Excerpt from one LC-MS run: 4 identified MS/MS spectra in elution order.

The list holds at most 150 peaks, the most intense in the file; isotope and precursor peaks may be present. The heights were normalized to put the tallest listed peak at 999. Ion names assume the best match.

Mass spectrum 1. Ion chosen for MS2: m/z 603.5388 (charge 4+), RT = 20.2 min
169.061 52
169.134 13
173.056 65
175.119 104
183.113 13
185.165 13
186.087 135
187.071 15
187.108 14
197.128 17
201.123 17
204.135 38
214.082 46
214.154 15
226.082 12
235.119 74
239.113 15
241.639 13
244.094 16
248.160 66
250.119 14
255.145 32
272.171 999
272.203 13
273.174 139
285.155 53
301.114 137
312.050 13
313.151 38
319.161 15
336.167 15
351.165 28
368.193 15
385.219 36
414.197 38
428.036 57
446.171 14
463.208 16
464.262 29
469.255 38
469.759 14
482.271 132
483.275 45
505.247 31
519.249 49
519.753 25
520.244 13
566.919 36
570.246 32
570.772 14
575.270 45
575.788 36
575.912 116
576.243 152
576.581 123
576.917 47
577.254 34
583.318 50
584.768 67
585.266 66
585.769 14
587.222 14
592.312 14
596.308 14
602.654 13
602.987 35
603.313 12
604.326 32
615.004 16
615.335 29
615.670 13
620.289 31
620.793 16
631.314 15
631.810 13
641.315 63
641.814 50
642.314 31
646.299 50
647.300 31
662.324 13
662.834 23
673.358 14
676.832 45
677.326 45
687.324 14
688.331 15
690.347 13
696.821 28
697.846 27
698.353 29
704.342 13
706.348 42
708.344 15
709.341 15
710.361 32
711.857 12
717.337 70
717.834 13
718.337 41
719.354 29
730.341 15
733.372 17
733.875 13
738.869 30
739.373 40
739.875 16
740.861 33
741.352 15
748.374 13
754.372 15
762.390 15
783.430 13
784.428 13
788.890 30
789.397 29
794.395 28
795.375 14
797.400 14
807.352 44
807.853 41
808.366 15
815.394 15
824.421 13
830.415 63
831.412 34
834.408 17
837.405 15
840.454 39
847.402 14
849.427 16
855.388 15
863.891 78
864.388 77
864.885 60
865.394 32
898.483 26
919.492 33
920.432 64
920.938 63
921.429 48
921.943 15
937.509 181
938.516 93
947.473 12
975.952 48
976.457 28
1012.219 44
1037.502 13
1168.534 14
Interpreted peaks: 173.06 (b2), 175.12 (y1), 255.15 (y2-NH3), 272.17 (y2), 273.17 (y2 iso1), 301.11 (b3), 414.20 (b4), 620.29 (b11-NH3++), 620.79 (b11-NH3++ iso1), 646.30 (y6), 647.30 (y6 iso1), 704.34 (y19+++), 717.34 (y7), 718.34 (y7 iso1), 830.42 (y8), 831.41 (y8 iso1), 855.39 (y15-NH3++), 863.89 (y15++), 864.39 (y15++ iso1), 864.89 (y15++ iso2), 865.39 (y15++ iso3)
Putative peptide: GDQIITGYRDHGHMLAAGMDPR
Est. probability: 90%
Calculated mass: 2410.1270 Da
Explained intensity: 34%
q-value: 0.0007
From protein: Pyruvate dehydrogenase E1 component subunit alpha (pdhA, A0A0H3C8U6)
Order taken from the database: G1-D2, I5-G7, Y8-M14, A17-D20

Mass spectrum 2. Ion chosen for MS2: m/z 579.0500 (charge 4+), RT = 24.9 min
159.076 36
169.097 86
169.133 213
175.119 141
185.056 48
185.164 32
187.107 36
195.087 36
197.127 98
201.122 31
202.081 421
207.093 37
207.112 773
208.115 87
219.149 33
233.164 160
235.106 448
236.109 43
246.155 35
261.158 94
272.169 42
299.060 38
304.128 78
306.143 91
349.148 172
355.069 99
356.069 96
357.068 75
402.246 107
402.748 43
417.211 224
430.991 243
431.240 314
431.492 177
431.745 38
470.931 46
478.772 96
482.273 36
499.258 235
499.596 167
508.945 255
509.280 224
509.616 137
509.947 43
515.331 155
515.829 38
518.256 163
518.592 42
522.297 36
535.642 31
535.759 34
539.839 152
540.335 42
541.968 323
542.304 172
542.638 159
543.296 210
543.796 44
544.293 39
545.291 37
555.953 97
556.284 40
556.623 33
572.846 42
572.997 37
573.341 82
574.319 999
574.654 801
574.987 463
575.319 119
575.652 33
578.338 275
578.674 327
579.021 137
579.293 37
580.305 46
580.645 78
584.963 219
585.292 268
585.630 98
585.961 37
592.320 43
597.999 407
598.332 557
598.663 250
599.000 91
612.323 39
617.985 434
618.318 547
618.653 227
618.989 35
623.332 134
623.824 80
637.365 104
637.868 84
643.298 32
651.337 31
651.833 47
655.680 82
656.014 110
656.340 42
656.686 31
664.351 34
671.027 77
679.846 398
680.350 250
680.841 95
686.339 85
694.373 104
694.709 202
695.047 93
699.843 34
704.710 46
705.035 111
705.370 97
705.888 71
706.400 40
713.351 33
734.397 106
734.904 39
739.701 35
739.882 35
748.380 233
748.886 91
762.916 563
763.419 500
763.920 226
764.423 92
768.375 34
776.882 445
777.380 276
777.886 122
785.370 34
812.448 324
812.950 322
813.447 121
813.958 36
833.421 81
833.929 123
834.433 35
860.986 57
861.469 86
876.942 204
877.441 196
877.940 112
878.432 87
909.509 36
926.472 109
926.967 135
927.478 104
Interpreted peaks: 175.12 (y1), 185.06 (b2-NH3), 202.08 (b2), 272.17 (y2), 349.15 (b3), 478.77 (y8++), 499.26 (y13+++), 499.60 (y13+++ iso1), 518.26 (y14+++), 518.59 (y14+++ iso1), 543.30 (y9++), 543.80 (y9++ iso1), 544.29 (y9++ iso2), 555.95 (y15+++), 556.28 (y15+++ iso1), 556.62 (y15+++ iso2), 584.96 (y16+++), 585.29 (y16+++ iso1), 585.63 (y16+++ iso2), 585.96 (y16+++ iso3), 617.99 (y17+++), 618.32 (y17+++ iso1), 618.65 (y17+++ iso2), 618.99 (y17+++ iso3), 651.34 (y11++), 651.83 (y11++ iso1), 655.68 (y18+++), 656.01 (y18+++ iso1), 679.85 (y12++), 680.35 (y12++ iso1), 704.71 (y19+++), 748.38 (y13++), 748.89 (y13++ iso1), 768.38 (y14-NH3++), 776.88 (y14++), 777.38 (y14++ iso1), 777.89 (y14++ iso2), 833.42 (y15++), 833.93 (y15++ iso1), 834.43 (y15++ iso2), 876.94 (y16++), 877.44 (y16++ iso1), 877.94 (y16++ iso2), 926.47 (y17++), 926.97 (y17++ iso1)
Putative peptide: SNFIVSIGHGTDEGLFPRNPR
Est. probability: 99%
Calculated mass: 2312.1662 Da
Explained intensity: 32%
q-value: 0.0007
From protein: Putative NADH dehydrogenase/NAD(P)H nitroreductase CCNA_00059 (CCNA_00059, B8GXF0)
Order taken from the database: S1-N2, T11-D12, G14-N19

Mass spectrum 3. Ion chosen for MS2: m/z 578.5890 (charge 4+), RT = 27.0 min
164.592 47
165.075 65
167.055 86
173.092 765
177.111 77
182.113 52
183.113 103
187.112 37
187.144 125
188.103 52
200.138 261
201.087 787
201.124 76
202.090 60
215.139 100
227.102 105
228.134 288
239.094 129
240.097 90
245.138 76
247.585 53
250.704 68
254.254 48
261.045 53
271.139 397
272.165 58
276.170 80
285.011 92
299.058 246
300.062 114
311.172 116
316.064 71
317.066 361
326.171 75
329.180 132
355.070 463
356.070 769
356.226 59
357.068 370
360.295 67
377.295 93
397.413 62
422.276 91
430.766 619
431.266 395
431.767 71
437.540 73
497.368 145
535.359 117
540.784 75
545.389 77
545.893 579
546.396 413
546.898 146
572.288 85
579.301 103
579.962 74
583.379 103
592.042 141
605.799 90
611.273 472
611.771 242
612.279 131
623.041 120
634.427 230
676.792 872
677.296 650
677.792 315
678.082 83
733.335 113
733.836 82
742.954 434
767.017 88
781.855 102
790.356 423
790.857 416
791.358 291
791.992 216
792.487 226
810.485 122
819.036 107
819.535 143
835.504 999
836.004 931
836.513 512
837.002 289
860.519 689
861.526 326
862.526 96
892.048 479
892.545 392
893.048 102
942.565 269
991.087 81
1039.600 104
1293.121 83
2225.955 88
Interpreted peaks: 173.09 (a2), 201.09 (b2), 202.09 (b2 iso1), 311.17 (int. LNT-H2O), 326.17 (int. VPE), 329.18 (int. LNT), 422.28 (y3), 430.77 (y7++), 431.27 (y7++ iso1), 431.77 (y7++ iso2), 535.36 (y4), 634.43 (y5), 791.99 (y14++), 792.49 (y14++ iso1), 835.50 (y15++), 836.00 (y15++ iso1), 860.52 (y7), 861.53 (y7 iso1), 862.53 (y7 iso2), 892.05 (y16++), 892.55 (y16++ iso1), 893.05 (y16++ iso2), 942.57 (y17++), 991.09 (y18-NH3++)
Putative peptide: AELNTLSVGRPITVPEVLFKK
Est. probability: 90%
Calculated mass: 2310.3311 Da
Explained intensity: 38%
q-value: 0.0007
From protein: Methionine--tRNA ligase (metG, B8H5U4)
Order taken from the database: A1-E2, L3-N4, V8-V14, P15-E16, F19-K21

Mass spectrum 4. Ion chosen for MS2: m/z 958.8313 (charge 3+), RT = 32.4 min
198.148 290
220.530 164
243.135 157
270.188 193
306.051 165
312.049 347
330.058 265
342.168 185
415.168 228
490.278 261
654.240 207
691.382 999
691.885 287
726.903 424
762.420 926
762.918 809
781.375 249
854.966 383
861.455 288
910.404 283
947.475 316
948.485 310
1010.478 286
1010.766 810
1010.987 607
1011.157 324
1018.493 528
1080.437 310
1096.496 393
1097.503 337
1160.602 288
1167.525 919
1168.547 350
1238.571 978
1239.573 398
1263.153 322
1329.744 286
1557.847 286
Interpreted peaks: 270.19 (b2), 490.28 (b9-NH3++), 691.38 (b13++), 691.89 (b13++ iso1), 726.90 (b14++), 762.42 (b15++), 762.92 (b15++ iso1), 781.38 (y6), 910.40 (y7), 1096.50 (y8), 1097.50 (y8 iso1), 1160.60 (b22-NH3++), 1167.53 (y9), 1238.57 (y10), 1239.57 (y10 iso1)
Putative peptide: IRPPFNVTAVSQAAALAAWEDQDYLK
Est. probability: 90%
Calculated mass: 2873.4712 Da
Explained intensity: 51%
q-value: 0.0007
From protein: Histidinol-phosphate aminotransferase 2 (hisC2, Q9A5B6)
Order taken from the database: I1-R2, P3-A13, D21-K26

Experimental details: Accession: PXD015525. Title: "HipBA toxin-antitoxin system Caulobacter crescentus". organism=Caulobacter vibrioides NA1000. Recorded for this sample: strain: NA1000; material: cells; genotype: wild type; time: exponential phase; medium: PYE; extract: SCX fraction, IMAC phosphopeptide enrichment. Proteins were cut into peptides with trypsin. Acquisition details: instrument Q Exactive, fragmentation HCD.